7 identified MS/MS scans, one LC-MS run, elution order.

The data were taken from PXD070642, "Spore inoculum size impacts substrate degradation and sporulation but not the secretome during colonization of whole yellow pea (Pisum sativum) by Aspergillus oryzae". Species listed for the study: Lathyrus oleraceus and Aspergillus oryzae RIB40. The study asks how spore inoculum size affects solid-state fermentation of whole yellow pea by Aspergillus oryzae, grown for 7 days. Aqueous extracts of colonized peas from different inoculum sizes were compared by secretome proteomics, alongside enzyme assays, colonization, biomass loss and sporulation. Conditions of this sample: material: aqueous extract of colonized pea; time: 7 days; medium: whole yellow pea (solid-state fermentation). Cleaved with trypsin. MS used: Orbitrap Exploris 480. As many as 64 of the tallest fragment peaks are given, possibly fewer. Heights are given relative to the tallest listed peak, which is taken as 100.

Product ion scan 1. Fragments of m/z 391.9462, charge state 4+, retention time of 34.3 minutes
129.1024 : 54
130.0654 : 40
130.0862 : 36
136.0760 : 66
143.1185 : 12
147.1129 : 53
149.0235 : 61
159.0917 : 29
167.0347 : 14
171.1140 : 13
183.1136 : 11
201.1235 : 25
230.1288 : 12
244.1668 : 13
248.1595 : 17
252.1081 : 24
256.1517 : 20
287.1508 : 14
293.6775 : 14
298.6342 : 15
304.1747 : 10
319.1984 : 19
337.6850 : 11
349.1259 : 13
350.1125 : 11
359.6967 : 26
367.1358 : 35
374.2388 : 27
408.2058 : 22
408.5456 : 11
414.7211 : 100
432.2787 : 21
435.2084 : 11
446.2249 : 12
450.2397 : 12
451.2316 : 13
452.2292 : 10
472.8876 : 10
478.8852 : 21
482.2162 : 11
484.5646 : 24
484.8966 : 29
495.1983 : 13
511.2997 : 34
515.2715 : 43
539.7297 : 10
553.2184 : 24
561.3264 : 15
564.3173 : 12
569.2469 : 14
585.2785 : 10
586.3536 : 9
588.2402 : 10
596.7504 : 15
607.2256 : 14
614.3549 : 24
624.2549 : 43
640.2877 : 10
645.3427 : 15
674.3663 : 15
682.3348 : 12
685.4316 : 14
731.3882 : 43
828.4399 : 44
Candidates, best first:
#1 LDNHWAPGYHNIK, 0.99
Matched intensity: 51%
Residues whose order the peaks leave open: H4-W5, N11-I12
Ion assignments: {"y_1-H2O": 129.1024, "y_1-NH3": 130.0862, "Y immonium": 136.0760, "y_1": 147.1129, "W immonium": 159.0917, "a_2": 201.1235, "y_4(2+)": 256.1517, "y_5(2+)": 337.6850, "DNH internal": 367.1358, "y_3": 374.2388, "y_10(3+)": 408.2058, "y_7(2+)": 414.7211, "y_11(3+)": 446.2249, "y_8(2+)": 450.2397, "y_12(3+)": 484.5646, "y_12(3+) M+1": 484.8966, "y_4": 511.2997, "DNHW internal": 553.2184, "PGYHN internal": 569.2469, "y_5": 674.3663, "PGYHNI internal": 682.3348, "y_6": 731.3882, "y_7": 828.4399}
Looks chimeric with: FRPNVEIATK, 3+, precursor 392.22. Ions: y_2 248.1595, b_2 304.1747, y_3 319.1984, y_4 432.2787, b_4 515.2715, y_5 561.3264

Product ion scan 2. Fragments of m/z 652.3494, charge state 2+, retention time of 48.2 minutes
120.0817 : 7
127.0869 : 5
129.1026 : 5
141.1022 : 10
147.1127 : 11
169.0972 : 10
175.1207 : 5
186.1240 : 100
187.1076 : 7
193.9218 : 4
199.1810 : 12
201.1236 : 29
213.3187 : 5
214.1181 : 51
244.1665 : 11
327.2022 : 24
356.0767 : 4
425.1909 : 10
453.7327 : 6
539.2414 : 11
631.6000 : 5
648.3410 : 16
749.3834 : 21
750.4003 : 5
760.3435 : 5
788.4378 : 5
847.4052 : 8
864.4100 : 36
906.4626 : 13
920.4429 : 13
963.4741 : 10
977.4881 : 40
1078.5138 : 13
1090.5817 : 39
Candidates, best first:
#1 NVLIDTPYGSPK, 0.99
Matched intensity: 64%
Residues whose order the peaks leave open: N1-V2, P7-S10
Ion assignments: {"y_1-H2O": 129.1026, "y_1": 147.1127, "a_2": 186.1240, "b_2": 214.1181, "y_2": 244.1665, "b_3": 327.2022, "y_6": 648.3410, "y_7": 749.3834, "y_8": 864.4100, "y_9": 977.4881, "y_10": 1090.5817}

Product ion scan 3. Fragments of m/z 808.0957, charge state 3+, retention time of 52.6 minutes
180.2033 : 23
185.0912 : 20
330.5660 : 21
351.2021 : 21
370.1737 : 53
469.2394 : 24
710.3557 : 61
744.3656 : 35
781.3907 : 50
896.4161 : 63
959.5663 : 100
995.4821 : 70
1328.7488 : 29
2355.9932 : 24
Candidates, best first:
#1 LLIAHNSPIPSGQVVDAPSYSTR, 0.90
Matched intensity: 72%
Residues whose order the peaks leave open: L1-I9, P10-Q13, P18-R23
Ion assignments: {"PSGQ internal": 370.1737, "y_6": 710.3557, "y_7": 781.3907, "y_8": 896.4161, "b_9": 959.5663, "y_9": 995.4821, "b_13": 1328.7488}

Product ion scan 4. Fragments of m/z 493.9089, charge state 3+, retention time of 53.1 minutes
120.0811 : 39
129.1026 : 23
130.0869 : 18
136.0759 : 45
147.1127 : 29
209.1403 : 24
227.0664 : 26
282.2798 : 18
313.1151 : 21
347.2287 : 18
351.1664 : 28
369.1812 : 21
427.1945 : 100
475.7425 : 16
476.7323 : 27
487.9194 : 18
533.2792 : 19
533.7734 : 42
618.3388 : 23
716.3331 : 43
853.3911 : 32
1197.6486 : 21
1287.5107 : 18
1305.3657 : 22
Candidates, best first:
#1 EDGLLVHGFDYSK, 0.90
Matched intensity: 64%
Residues whose order the peaks leave open: E1-D2, G3-L4, G8-S12
Ion assignments: {"F immonium": 120.0811, "y_1-H2O": 129.1026, "y_1-NH3": 130.0869, "Y immonium": 136.0759, "y_1": 147.1127, "b_2-H2O": 227.0664, "y_7(2+)": 427.1945, "b_9-H2O(2+)": 475.7425, "y_8(2+)": 476.7323, "y_9(2+)": 533.2792, "y_11(2+)": 618.3388, "y_6": 716.3331, "y_7": 853.3911}

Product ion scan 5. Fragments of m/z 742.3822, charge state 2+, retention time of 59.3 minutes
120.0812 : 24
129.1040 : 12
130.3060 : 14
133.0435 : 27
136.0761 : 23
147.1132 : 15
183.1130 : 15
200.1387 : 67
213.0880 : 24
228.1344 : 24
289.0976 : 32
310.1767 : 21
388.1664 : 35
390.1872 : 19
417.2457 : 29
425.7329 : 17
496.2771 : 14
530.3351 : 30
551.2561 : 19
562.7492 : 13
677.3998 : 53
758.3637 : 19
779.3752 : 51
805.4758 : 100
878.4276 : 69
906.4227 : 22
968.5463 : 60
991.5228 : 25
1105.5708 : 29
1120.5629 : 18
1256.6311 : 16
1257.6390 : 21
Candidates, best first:
#1 NLC[+57.0215]QYPLVSVYK, 0.99
Matched intensity: 46%
Residues whose order the peaks leave open: N1-L2, P6-V8, S9-V10
Ion assignments: {"y_1-H2O": 129.1040, "C(cam) immonium": 133.0435, "Y immonium": 136.0761, "y_1": 147.1132, "a_2": 200.1387, "b_2": 228.1344, "y_2": 310.1767, "b_3": 388.1664, "y_4": 496.2771, "y_7": 805.4758, "y_8": 968.5463, "y_10": 1256.6311, "y_10 M+1": 1257.6390}

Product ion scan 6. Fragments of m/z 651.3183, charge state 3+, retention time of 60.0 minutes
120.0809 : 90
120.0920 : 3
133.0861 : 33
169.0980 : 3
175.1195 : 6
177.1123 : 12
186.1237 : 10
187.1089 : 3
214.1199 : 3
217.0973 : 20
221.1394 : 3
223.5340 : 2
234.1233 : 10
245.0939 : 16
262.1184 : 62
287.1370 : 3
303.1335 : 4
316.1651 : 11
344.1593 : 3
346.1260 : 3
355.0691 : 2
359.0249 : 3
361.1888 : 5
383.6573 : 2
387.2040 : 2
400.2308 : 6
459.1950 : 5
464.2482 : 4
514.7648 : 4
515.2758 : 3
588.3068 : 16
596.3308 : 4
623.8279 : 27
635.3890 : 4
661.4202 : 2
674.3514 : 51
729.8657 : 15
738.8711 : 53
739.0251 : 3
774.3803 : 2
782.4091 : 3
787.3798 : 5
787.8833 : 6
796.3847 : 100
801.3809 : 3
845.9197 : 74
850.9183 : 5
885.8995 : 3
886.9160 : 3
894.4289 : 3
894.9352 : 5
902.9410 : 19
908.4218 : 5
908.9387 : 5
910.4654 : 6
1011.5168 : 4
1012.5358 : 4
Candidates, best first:
#1 FNVDETAFTGAWGRPQR, 0.99
Matched intensity: 79%
Residues whose order the peaks leave open: F8-T9, G10-R14, P15-Q16
Ion assignments: {"F immonium": 120.0809, "y_1": 175.1195, "NV-CO internal": 186.1237, "NV internal": 214.1199, "a_2": 234.1233, "b_2-NH3": 245.0939, "b_2": 262.1184, "b_3-NH3": 344.1593, "DET internal": 346.1260, "b_3": 361.1888, "y_3": 400.2308, "y_8(2+)": 464.2482, "y_10(2+)": 588.3068, "y_5-NH3": 596.3308, "y_11(2+)": 623.8279, "y_12(2+)": 674.3514, "y_13-H2O(2+)": 729.8657, "y_13(2+)": 738.8711, "y_6-NH3": 782.4091, "y_14-H2O(2+)": 787.3798, "y_14-H2O(2+) M+1": 787.8833, "y_14(2+)": 796.3847, "y_15(2+)": 845.9197, "y_16-NH3(2+)": 894.4289, "y_16-NH3(2+) M+1": 894.9352, "y_16(2+)": 902.9410, "y_8-NH3": 910.4654, "y_9-NH3": 1011.5168}

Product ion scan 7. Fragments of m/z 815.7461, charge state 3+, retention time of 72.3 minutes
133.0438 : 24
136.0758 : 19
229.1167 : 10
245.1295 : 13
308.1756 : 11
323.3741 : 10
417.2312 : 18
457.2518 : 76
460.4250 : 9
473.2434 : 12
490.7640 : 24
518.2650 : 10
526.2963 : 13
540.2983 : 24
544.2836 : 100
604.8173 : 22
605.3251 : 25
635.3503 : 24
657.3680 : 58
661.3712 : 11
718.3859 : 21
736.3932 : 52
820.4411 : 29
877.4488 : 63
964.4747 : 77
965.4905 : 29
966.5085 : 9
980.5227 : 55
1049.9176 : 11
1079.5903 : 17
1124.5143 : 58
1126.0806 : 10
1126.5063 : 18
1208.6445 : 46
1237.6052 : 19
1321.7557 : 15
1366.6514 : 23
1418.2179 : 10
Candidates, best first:
#1 IGHIDVTPFVELC[+57.0215]SGYISPGQR, 0.99
Matched intensity: 85%
Residues whose order the peaks leave open: I1-H3, I4-V6, P19-R22
Ion assignments: {"C(cam) immonium": 133.0438, "Y immonium": 136.0758, "ID internal": 229.1167, "PF internal": 245.1295, "b_3": 308.1756, "b_8(2+)": 417.2312, "y_4": 457.2518, "PFVE internal": 473.2434, "b_9(2+)": 490.7640, "b_5-H2O": 518.2650, "b_10(2+)": 540.2983, "y_5": 544.2836, "b_11(2+)": 604.8173, "b_6": 635.3503, "y_6": 657.3680, "b_12(2+)": 661.3712, "b_7-H2O": 718.3859, "b_7": 736.3932, "y_7": 820.4411, "y_8": 877.4488, "y_9": 964.4747, "b_9": 980.5227, "b_10": 1079.5903, "y_10": 1124.5143, "b_11": 1208.6445, "y_11": 1237.6052, "y_12": 1366.6514}